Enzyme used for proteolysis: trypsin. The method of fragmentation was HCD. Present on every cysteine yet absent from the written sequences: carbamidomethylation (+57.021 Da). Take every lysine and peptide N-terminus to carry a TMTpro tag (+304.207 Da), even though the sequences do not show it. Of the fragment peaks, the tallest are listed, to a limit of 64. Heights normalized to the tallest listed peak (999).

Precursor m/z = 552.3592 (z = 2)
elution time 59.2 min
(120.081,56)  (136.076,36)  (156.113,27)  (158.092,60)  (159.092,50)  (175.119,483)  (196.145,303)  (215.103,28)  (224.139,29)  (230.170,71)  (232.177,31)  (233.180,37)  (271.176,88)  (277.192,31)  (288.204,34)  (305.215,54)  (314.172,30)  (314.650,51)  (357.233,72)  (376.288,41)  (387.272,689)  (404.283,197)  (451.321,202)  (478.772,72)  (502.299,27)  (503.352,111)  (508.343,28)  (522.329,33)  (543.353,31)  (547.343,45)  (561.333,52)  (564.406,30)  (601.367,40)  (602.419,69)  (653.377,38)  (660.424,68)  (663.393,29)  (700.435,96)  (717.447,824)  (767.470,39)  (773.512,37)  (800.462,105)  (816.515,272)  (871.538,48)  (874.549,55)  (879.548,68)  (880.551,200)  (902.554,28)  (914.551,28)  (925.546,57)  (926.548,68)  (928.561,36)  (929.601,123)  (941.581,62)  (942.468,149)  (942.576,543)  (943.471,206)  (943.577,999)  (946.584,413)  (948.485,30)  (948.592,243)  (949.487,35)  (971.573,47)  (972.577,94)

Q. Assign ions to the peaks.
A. y1 (175.119) | y2 (288.204) | y3 (387.272) | y4 (502.299) | y5 (601.367) | y6 (700.435) | b1 (404.283) | b2 (503.352) | b3 (602.419) | b4 (717.447) | b5 (816.515) | b6 (929.601) | y1-NH3 (158.092) | y2-NH3 (271.176) | a1 (376.288) | parent-H2O++ (543.353) | int. VVD (314.172) | cleaved tag (305.215)

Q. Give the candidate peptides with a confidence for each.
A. VVVDVLR
Conf.: confident, 99%

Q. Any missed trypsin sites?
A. No.

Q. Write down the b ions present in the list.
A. b1, b2, b3, b4, b5 and b6.

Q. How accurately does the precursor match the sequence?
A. Error in ppm: +0.3 (calculated m/z 552.3590).

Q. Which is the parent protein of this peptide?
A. Amyloid protein-binding protein 2 (Appbp2, Q9DAX9), residues 244 to 250.